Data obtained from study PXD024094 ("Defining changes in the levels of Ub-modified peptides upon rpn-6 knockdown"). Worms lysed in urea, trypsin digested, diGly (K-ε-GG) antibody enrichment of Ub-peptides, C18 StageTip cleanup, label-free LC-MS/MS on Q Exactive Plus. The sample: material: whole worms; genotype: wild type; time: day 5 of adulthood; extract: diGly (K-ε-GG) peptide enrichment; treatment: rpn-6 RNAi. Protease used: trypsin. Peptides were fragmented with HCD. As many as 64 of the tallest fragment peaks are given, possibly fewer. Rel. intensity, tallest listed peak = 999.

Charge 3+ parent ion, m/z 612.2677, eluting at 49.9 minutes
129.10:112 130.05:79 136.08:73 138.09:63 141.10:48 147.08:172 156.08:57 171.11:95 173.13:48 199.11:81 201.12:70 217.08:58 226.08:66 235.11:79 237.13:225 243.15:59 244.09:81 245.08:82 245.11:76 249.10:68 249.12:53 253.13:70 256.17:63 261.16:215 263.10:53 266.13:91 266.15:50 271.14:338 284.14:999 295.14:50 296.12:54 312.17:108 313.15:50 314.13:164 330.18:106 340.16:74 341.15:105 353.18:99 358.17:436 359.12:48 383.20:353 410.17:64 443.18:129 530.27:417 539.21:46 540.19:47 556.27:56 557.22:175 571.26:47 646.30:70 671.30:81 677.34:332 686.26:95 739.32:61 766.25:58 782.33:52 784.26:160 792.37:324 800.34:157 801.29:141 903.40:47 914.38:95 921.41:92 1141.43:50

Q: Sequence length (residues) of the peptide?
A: 14 amino acid residues.

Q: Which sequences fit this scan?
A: DK(gg)PTDENEDFFVHQ (very high)

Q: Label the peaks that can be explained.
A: 284.14 y2, 358.17 b2, 530.27 y4, 383.20 y3, 677.34 y5, 792.37 y6, 237.13 int VH, 557.22 int PTDEN, 147.08 y1, 314.13 int PTD, 800.34 b6, 443.18 int PTDE, 330.18 a2, 341.15 b2-NH3, 171.11 int PT-CO, 914.38 b7, 686.26 int PTDENE, 921.41 y7, 266.13 y2-H2O, 245.08 int DE, 199.11 int PT, 244.09 int EN, 671.30 b5, 130.05 y1-NH3, 235.11 int DF-CO, 340.16 b2-H2O, 226.08 int EN-H2O, 410.17 int DFF, 739.32 y12(2+), 217.08 int TD, 556.27 b4, 296.12 int PTD-H2O, 263.10 int DF, 782.33 b6-H2O, 295.14 int FF, 1141.43 b9-NH3, 359.12 int DEN, 903.40 y7-H2O, 539.21 int EDFF

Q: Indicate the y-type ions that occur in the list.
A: y1, y2, y3, y4, y5, y6, y7 and y12.

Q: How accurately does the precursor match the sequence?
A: The calculated m/z equals 612.2675; accordingly, the error equals +0.4 ppm.

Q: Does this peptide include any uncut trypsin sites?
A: None were missed.